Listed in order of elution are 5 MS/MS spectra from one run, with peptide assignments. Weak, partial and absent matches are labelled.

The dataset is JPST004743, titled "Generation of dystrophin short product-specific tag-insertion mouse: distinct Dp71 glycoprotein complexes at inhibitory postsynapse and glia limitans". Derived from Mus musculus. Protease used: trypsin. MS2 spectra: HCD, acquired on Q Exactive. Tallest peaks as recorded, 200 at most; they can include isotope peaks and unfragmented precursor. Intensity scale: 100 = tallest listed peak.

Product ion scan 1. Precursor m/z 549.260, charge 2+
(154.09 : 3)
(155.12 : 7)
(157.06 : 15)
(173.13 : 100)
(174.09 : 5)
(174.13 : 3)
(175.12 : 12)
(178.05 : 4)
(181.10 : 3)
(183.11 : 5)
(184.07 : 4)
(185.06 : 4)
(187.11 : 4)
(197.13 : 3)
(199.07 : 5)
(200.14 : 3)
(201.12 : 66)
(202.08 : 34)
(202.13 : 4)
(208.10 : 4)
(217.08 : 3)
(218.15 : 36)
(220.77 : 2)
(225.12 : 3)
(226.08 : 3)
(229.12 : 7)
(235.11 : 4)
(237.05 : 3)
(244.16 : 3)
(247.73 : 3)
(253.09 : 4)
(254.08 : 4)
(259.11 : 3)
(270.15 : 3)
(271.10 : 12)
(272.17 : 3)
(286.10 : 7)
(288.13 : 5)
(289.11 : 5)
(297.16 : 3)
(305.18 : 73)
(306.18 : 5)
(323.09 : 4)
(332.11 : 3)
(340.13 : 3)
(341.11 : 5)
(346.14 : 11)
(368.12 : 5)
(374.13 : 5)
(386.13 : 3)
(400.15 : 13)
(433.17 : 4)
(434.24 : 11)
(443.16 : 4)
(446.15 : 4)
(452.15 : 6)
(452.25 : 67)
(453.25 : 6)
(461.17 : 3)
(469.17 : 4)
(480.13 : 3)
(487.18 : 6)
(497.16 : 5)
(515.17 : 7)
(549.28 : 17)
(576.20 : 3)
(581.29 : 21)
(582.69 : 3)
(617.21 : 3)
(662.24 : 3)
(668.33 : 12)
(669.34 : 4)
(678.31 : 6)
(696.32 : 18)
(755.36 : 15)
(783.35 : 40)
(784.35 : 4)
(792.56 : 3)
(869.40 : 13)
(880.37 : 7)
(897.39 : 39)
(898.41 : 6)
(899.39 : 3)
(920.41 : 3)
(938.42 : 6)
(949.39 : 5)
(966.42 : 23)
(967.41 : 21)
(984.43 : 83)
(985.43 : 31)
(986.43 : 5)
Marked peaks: y2 +AK (218.15); y3 +S (305.18); y4 +F (452.25); y5 +E (581.29); y6 +S(+27.99) (696.32); y7 +S (783.35); y8 +N (897.39); y9 +S (984.43); b2 +IS (201.12); b8 (880.37); y2-H2O (200.14); y4-H2O (434.24); y6-H2O (678.31); y9-H2O (966.42); y9-NH3 (967.41); b2-H2O (183.11); b3-H2O (297.16); a2 (173.13); internal SN-CO (174.09); internal SN-H2O (184.07); internal SN (202.08); internal FS (235.11); internal SNS-H2O (271.10); internal SNS (289.11); internal SS(+27.99)E (332.11); internal NSS(+27.99)E (446.15); a2 13C (174.13); b2 13C (202.13); y3 13C (306.18); y4 13C (453.25); y7 13C (784.35); y9 13C (985.43); y9 13C2 (986.43)
Candidate: ISNSS(+27.99)EFSAK 0.80; alternatively ISNS(+27.99)SEFSAK 0.05

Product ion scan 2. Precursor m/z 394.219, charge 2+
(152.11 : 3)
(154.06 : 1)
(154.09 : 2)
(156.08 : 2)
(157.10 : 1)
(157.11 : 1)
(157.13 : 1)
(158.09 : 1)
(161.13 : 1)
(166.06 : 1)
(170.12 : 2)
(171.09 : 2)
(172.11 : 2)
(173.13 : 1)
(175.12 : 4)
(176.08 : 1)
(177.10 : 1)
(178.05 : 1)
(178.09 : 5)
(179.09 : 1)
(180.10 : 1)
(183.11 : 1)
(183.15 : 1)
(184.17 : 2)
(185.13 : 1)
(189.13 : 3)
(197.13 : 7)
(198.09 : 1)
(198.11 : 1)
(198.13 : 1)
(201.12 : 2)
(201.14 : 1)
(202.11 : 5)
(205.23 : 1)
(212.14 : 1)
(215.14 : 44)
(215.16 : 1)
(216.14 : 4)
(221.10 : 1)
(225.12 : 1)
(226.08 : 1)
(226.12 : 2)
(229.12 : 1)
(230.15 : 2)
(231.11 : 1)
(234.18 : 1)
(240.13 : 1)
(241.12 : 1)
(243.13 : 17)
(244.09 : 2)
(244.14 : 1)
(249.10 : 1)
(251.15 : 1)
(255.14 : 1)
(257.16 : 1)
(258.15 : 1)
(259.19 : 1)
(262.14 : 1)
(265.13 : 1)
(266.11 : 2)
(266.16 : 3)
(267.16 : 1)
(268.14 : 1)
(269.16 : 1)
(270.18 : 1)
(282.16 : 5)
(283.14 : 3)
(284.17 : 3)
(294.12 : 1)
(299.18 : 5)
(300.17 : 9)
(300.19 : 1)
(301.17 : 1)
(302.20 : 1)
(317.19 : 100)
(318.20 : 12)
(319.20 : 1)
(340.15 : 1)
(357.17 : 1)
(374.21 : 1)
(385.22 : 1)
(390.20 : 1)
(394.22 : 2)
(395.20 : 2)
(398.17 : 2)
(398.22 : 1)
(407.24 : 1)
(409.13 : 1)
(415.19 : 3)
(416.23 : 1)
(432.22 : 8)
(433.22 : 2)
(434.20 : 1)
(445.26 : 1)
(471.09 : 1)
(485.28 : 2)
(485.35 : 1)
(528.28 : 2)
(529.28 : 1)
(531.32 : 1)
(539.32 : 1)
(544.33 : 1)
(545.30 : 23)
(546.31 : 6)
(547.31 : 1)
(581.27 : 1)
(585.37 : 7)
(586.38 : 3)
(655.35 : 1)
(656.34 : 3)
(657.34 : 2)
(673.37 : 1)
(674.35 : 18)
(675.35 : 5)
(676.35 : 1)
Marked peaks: y1 +R(+14.02) (189.13); y3 +AG (317.19); y4 +D (432.22); y5 +L (545.30); y6 +E (674.35); b2 +LE (243.13); y1-NH3 (172.11); y3-H2O (299.18); y3-NH3 (300.17); y4-NH3 (415.19); y5-NH3 (528.28); y6-H2O (656.34); b2-H2O (225.12); a2 (215.14); prec-H2O 2+ (385.22); internal LD-CO (201.12); internal LD (229.12); internal DAG (244.09); internal LDAG (357.17); a2 13C (216.14); b2 13C (244.14); y3-NH3 13C (301.17); y3 13C (318.20); y3 13C2 (319.20); y4 13C (433.22); y5-NH3 13C (529.28); y5 13C (546.31); y5 13C2 (547.31); y6-H2O 13C (657.34); y6 13C (675.35); y6 13C2 (676.35)
Candidate: LELDAGR(+14.02) 0.90
Modified residues: methylation on R7
Monoisotopic mass: 786.4236 Da

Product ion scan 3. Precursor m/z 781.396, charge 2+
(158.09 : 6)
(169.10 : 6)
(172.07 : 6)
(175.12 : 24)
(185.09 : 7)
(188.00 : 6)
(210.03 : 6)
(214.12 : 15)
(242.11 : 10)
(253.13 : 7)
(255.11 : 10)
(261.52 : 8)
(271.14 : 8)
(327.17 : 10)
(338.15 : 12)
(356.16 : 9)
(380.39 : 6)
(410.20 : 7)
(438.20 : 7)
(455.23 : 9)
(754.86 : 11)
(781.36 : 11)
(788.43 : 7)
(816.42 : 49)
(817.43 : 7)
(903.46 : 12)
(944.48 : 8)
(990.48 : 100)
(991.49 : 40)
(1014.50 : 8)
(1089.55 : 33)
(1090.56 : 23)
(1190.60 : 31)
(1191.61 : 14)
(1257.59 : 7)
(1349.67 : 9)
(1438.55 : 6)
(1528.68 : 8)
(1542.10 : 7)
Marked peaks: y1 +R (175.12); y7 (816.42); y8 +S (903.46); y9 +S (990.48); y10 +V (1089.55); y11 +T (1190.60); b2 +VN (214.12); b3 +G (271.14); y1-NH3 (158.09); b3-H2O (253.13); b5-H2O (455.23); internal NG (172.07); internal SP (185.09); y7 13C (817.43); y9 13C (991.49); y10 13C (1090.56); y11 13C (1191.61)
Candidate: VNGTTVSSPSTS(+27.99)LQR 0.35; alternatively VNGTTVSSPS(+27.99)TSLQR 0.35; alternatively VNGTTVSSPST(+27.99)SLQR 0.10; alternatively something else 0.20

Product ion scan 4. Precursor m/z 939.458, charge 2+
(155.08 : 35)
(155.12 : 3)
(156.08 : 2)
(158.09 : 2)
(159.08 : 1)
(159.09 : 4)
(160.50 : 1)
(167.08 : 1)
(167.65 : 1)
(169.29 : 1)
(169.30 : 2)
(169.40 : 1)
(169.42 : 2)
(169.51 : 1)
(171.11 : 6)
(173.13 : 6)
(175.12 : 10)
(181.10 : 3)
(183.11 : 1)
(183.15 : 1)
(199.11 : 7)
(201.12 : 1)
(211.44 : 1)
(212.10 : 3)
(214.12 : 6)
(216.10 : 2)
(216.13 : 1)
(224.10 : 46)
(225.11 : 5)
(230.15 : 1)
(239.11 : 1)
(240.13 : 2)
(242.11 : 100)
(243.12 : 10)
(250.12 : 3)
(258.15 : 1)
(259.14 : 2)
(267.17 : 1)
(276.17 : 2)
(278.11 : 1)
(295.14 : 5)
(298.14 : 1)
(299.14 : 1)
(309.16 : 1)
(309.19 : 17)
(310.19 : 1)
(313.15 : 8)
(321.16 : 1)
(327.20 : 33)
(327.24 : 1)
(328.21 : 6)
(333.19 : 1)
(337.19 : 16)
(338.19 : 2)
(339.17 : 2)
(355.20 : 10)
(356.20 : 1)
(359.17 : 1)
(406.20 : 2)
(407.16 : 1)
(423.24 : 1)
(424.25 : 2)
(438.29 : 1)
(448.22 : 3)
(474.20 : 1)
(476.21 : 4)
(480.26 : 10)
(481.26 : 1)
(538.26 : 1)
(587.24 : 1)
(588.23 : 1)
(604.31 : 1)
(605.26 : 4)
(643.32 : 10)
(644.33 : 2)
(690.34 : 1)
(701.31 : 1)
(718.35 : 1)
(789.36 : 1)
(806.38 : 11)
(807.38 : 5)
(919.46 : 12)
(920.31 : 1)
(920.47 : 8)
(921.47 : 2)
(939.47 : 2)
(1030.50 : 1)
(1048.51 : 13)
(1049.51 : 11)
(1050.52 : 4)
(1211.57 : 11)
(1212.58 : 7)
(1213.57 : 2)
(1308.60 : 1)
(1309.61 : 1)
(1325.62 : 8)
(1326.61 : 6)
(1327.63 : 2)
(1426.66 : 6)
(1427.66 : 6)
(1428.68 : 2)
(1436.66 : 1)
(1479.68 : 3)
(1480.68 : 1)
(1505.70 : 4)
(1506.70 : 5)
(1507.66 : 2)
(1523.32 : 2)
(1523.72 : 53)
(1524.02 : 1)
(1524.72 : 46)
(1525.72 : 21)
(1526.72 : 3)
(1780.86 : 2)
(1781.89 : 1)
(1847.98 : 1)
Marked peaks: y1 +R (175.12); y2 +T (276.17); y3 +F (423.24); y4 +G (480.26); y5 +Y (643.32); y6 +Y (806.38); y7 +L (919.46); y8 +E (1048.51); y9 +Y (1211.57); y10 +N (1325.62); y11 +T (1426.66); y12 +P (1523.72); y15 +GSL (1780.86); b2 +PG (155.08); b3 +S (242.11); b4 +L (355.20); y1-NH3 (158.09); y2-NH3 (259.14); y3-NH3 (406.20); y6-NH3 (789.36); y8-H2O (1030.50); y10-NH3 (1308.60); y12-H2O (1505.70); y12-NH3 (1506.70); b3-H2O (224.10); b4-H2O (337.19); a3 (214.12); a4 (327.20); internal PT-CO (171.11); internal SL-CO (173.13); internal PT-H2O (181.10); internal SL-H2O (183.11); internal PT (199.11); internal SL (201.12); internal TN (216.10); internal GSL-H2O (240.13); internal NY-CO (250.12); internal GSL (258.15); internal NY (278.11); internal PTN-H2O (295.14); internal PTN (313.15); internal NYE (407.16); internal PTNY (476.21); internal PTNYE (605.26); b2 13C (156.08); b3-H2O 13C (225.11); b3 13C (243.12); a4 13C (328.21); b4-H2O 13C (338.19); b4 13C (356.20); y4 13C (481.26); y5 13C (644.33); y6 13C (807.38); y7 13C (920.47); y7 13C2 (921.47); y9 13C (1212.58); y10-NH3 13C (1309.61); y10 13C (1326.61); y10 13C2 (1327.63); y11 13C (1427.66); y12 13C (1524.72); y12 13C2 (1525.72); y12 13C3 (1526.72)
Candidate: PGSLPTNYELYYGFTR 0.99
Modified residues: none
Monoisotopic mass: 1876.8996 Da

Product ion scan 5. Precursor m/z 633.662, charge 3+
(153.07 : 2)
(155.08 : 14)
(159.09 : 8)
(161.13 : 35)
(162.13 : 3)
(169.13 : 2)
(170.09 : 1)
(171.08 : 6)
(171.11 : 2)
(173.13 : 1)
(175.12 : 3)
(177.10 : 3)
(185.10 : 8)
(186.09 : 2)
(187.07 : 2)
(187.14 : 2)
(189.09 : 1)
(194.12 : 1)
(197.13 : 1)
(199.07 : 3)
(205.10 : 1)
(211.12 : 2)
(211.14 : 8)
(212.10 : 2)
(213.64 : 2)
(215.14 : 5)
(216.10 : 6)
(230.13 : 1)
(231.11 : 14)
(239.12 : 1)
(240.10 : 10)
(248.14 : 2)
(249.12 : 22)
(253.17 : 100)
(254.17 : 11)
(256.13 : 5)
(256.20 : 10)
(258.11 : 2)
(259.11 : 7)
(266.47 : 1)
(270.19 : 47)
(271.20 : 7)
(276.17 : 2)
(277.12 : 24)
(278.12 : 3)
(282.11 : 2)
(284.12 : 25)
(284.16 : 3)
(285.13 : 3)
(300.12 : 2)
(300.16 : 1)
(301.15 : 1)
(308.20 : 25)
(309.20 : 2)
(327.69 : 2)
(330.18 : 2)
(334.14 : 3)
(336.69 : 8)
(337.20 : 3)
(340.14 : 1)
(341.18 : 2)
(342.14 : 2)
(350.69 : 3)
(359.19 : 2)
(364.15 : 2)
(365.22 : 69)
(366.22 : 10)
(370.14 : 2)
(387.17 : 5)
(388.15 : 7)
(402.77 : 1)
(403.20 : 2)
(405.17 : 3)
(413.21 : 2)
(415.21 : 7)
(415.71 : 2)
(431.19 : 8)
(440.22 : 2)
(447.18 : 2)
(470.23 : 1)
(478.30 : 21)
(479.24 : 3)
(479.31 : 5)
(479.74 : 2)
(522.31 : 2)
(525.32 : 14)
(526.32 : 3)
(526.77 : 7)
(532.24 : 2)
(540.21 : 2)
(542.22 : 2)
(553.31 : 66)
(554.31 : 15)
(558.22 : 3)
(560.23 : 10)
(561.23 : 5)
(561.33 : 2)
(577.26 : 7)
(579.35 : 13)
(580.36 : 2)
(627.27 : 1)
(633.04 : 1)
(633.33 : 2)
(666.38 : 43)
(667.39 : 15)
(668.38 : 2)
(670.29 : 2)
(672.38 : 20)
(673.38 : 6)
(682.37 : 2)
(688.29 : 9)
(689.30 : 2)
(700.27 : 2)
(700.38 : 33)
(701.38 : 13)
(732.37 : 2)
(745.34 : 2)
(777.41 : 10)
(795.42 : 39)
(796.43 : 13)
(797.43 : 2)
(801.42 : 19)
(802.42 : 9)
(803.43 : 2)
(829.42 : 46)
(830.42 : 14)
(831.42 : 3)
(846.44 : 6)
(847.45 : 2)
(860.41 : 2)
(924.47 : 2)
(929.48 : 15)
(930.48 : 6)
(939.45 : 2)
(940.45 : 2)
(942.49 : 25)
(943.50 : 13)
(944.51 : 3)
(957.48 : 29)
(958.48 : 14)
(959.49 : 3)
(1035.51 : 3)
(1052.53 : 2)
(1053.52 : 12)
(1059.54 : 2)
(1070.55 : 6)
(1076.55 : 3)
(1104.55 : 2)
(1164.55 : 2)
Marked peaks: no assignments
Candidate: no peptide assigned